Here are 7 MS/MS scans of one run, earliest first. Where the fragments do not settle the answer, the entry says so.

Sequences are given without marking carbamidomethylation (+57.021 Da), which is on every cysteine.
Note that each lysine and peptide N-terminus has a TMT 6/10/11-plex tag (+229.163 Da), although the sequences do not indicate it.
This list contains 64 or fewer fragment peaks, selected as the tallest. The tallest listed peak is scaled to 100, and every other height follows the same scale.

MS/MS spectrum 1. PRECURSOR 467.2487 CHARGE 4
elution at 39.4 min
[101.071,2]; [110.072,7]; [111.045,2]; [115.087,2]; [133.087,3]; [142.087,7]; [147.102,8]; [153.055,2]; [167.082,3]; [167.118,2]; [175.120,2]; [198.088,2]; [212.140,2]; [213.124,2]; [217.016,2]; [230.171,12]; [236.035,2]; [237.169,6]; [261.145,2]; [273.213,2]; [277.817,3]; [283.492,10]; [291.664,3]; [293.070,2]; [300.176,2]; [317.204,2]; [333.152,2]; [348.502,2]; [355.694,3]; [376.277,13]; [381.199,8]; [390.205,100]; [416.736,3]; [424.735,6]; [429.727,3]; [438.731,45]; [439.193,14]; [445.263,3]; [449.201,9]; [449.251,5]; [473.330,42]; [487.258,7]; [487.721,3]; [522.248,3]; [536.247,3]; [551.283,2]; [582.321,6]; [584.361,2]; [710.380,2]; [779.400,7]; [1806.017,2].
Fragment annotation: 390.205 (b5-H3PO4 2+) | 438.731 (b6-H3PO4 2+) | 473.330 (y2) | 439.193 (b5 2+) | 376.277 (y1) | 230.171 (intact tag) | 779.400 (b5-H3PO4) | 487.258 (b7-H3PO4 2+) | 110.072 (immonium H) | 237.169 (y2 2+) | 582.321 (b3) | 291.664 (b3 2+) | 487.721 (b6 2+) | 445.263 (b2) | 536.247 (b7 2+) | 355.694 (b4 2+) | 584.361 (y3-NH3) | 101.071 (immonium Q) | 317.204 (b1) | 710.380 (b4)
Match: SQHQS(+79.97)PPPPQPK
Estimated confidence: 99%

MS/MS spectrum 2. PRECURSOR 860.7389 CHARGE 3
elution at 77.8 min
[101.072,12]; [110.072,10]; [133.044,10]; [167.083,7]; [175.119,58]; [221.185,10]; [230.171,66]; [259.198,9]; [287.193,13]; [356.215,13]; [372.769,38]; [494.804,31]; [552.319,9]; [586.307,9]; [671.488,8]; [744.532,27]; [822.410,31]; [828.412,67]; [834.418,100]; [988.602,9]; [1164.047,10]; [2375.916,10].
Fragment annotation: 230.171 (intact tag) | 175.119 (y1) | 372.769 (y4 2+) | 494.804 (y6 2+) | 744.532 (y4) | 287.193 (b1) | 356.215 (b2-H3PO4) | 133.044 (immonium C(cam)) | 586.307 (b4-H3PO4) | 988.602 (y6) | 259.198 (a1) | 552.319 (y7 2+)
Match: GS(+79.97)TESCNTTTEDEDLKVR
Estimated confidence: 70%
Alternative assignments: GST(+79.97)ESCNTTTEDEDLKVR [10%]; GSTES(+79.97)CNTTTEDEDLKVR [5%]
Same sequence; the site is what is uncertain.

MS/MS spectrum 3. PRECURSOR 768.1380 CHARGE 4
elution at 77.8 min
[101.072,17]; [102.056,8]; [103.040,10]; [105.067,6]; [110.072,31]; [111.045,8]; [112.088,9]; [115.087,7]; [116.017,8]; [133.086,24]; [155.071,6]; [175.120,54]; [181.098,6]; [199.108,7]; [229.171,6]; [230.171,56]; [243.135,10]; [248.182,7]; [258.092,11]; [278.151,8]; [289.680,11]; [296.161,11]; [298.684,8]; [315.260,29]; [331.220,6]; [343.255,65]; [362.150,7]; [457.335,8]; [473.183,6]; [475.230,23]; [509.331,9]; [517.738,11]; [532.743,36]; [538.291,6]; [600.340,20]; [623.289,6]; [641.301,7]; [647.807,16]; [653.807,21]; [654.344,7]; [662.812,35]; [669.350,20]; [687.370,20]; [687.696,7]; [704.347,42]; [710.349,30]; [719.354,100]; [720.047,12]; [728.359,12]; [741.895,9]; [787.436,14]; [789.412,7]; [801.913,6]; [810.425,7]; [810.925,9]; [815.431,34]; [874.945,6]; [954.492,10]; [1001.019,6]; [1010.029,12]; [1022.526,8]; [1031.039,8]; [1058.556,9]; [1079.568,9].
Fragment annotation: 343.255 (b1) | 230.171 (intact tag) | 175.120 (y1) | 815.431 (b5) | 110.072 (immonium H) | 710.349 (y11-NH3 2+) | 315.260 (a1) | 653.807 (y10-NH3 2+) | 600.340 (b3) | 687.370 (b4) | 101.072 (immonium Q) | 787.436 (a5) | 296.161 (int. PPT) | 112.088 (immonium R-NH3) | 741.895 (y13-H3PO4 2+) | 810.925 (y14-H3PO4 2+ isotope) | 102.056 (immonium E) | 278.151 (int. PPT-H2O) | 810.425 (y14-H3PO4 2+) | 473.183 (int. PCSQ) | 874.945 (y15-H3PO4 2+) | 331.220 (y2) | 538.291 (int. PPTIE)
Match: IPCSQPPTIEHGSINLPRS(+79.97)SEERR
Estimated confidence: 30%
Alternative assignments: IPCSQPPTIEHGSINLPRSS(+79.97)EERR [30%]; IPCSQPPTIEHGS(+79.97)INLPRSSEERR [25%]
Same sequence; the site is what is uncertain.

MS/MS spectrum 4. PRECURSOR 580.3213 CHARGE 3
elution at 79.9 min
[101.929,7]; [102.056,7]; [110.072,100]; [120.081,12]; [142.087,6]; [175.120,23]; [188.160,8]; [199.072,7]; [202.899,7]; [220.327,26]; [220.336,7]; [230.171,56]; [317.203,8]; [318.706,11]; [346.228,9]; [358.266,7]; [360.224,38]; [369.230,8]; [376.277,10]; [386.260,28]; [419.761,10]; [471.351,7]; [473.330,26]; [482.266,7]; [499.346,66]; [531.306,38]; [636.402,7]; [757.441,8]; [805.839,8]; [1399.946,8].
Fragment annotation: 110.072 (immonium H) | 499.346 (b3) | 230.171 (intact tag) | 360.224 (b5-H2O 2+) | 386.260 (b2) | 473.330 (y2) | 120.081 (immonium F) | 318.706 (b4 2+) | 376.277 (y1) | 757.441 (y5-H3PO4) | 369.230 (b5 2+) | 636.402 (b4) | 471.351 (a3) | 358.266 (a2)
Match: GVLHTFSQS(+79.97)PK
Estimated confidence: 60%
Alternative assignments: GVLHT(+79.97)FSQSPK [20%]; GVLHTFS(+79.97)QSPK [10%]
Same sequence; the site is what is uncertain.

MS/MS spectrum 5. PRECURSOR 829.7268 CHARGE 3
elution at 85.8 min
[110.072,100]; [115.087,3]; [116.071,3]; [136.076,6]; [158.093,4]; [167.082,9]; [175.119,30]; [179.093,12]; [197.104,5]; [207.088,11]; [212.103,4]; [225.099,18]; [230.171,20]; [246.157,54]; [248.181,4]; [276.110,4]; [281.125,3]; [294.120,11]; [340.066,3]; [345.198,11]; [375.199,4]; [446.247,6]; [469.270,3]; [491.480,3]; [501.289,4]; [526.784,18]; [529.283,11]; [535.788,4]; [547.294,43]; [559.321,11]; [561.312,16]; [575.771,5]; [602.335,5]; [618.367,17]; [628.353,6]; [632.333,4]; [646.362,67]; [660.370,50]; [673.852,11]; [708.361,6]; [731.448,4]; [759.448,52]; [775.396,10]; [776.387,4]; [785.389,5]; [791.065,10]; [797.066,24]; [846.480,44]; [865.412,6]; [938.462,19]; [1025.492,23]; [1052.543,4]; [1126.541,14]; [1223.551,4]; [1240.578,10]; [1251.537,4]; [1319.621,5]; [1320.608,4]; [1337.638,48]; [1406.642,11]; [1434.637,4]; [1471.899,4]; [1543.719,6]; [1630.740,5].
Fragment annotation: 110.072 (immonium H) | 646.362 (b4) | 246.157 (y2) | 759.448 (b5) | 660.370 (y6) | 1337.638 (y12) | 846.480 (b6) | 547.294 (b3) | 175.119 (y1) | 797.066 (prec-H3PO4 3+) | 1025.492 (y9) | 230.171 (intact tag) | 938.462 (y8) | 225.099 (int. SH) | 526.784 (b8-H3PO4 2+) | 618.367 (a4) | 1126.541 (y10) | 529.283 (b3-H2O) | 559.321 (y5) | 207.088 (int. SH-H2O) | 345.198 (b1) | 1240.578 (y11) | 775.396 (y7) | 136.076 (immonium Y) | 628.353 (b4-H2O) | 865.412 (b14-H3PO4 2+) | 446.247 (b2) | 1543.719 (y14-H3PO4) | 1319.621 (y12-H2O) | 1630.740 (y15-H3PO4) | 575.771 (b8 2+) | 197.104 (int. SH-CO) | 632.333 (b10-H3PO4 2+) | 158.093 (y1-NH3) | 731.448 (a5) | 212.103 (int. PN) | 375.199 (y3) | 1223.551 (y11-NH3) | 1320.608 (y12-NH3)
Match: DTTVISHS(+79.97)PNTSYDTALEAR
Estimated confidence: 99%

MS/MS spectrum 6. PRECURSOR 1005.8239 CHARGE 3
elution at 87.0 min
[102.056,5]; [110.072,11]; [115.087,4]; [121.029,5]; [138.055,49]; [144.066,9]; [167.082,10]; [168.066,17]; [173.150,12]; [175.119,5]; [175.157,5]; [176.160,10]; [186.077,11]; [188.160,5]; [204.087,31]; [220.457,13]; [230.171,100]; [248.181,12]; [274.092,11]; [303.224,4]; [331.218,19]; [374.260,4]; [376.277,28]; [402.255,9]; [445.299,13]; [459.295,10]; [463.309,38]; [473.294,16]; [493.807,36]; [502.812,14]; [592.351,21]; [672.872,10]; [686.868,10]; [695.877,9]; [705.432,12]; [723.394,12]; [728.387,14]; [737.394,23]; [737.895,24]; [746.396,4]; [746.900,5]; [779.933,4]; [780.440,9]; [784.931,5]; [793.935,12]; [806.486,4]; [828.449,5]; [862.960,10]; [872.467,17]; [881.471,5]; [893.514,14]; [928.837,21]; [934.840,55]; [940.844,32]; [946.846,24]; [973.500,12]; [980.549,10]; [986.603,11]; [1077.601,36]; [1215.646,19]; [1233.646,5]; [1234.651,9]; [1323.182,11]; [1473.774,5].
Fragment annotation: 230.171 (intact tag) | 463.309 (y2) | 493.807 (b6-H3PO4 2+) | 1077.601 (y8) | 376.277 (y1) | 737.895 (b10-H3PO4 2+ isotope) | 737.394 (b10-H3PO4 2+) | 592.351 (y3) | 331.218 (b1) | 473.294 (b3) | 893.514 (y6) | 445.299 (a3) | 793.935 (b11-H3PO4 2+) | 705.432 (y4) | 986.603 (b6-H3PO4) | 686.868 (b9-H3PO4 2+) | 980.549 (y7) | 459.295 (b5 2+) | 402.255 (b2) | 1233.646 (y10-H3PO4) | 1473.774 (b10-H3PO4) | 102.056 (immonium E) | 303.224 (a1) | 374.260 (a2) | 806.486 (y5)
Match: TAASKS(+79.97)PCETISS(+79.97)PSSTLESK
Estimated confidence: 75%
Alternative assignments: TAASKS(+79.97)PCETIS(+79.97)SPSSTLESK [15%]; TAASKSPCET(+79.97)ISS(+79.97)PSSTLESK [5%]
Same sequence; the site is what is uncertain.

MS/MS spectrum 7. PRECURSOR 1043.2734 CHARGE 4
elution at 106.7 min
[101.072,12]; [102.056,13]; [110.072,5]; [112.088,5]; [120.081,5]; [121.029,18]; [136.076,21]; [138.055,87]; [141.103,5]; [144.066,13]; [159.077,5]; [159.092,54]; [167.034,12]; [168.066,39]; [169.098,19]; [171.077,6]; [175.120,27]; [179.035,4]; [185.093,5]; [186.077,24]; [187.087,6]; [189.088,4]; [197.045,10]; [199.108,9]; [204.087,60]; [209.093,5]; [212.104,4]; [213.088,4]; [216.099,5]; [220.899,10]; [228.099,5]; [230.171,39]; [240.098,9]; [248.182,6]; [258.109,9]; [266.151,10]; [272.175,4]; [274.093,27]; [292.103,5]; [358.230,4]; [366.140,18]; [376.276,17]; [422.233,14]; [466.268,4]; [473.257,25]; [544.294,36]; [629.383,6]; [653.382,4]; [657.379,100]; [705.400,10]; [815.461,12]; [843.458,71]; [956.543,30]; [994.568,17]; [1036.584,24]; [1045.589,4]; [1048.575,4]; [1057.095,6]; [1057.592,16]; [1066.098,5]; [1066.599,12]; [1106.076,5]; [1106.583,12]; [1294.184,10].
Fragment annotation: 657.379 (b4) | 843.458 (b5) | 159.092 (immonium W) | 230.171 (intact tag) | 544.294 (b3) | 956.543 (b6) | 175.120 (y1) | 473.257 (b2) | 102.056 (immonium E) | 815.461 (a5) | 101.072 (immonium Q) | 1106.583 (y22-NH3 2+) | 1066.599 (y22-H3PO4 2+ isotope) | 266.151 (int. PPA) | 240.098 (int. GAE-H2O) | 258.109 (int. GAE) | 629.383 (a4) | 1066.098 (y22-H3PO4 2+) | 1106.076 (y22-H2O 2+) | 216.099 (int. SAG) | 112.088 (immonium R-NH3) | 358.230 (b1) | 653.382 (y6)
Match: QDALWIS(+79.97)TSSAGTGGAEPPALS(+79.97)PAPASPARPVSPAPGRR
Estimated confidence: 10%
Alternative assignments: QDALWIS(+79.97)TSSAGTGGAEPPALSPAPASPARPVS(+79.97)PAPGRR [10%]; QDALWIS(+79.97)TSSAGTGGAEPPALSPAPAS(+79.97)PARPVSPAPGRR [5%]
Same sequence; the site is what is uncertain.

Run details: The sample was prepared from Mus musculus. Recorded for this sample: method: TMT labelled, phosphopeptide enrichment, LC-MS/MS. Peptides were generated by digestion with trypsin. Fragmented by HCD.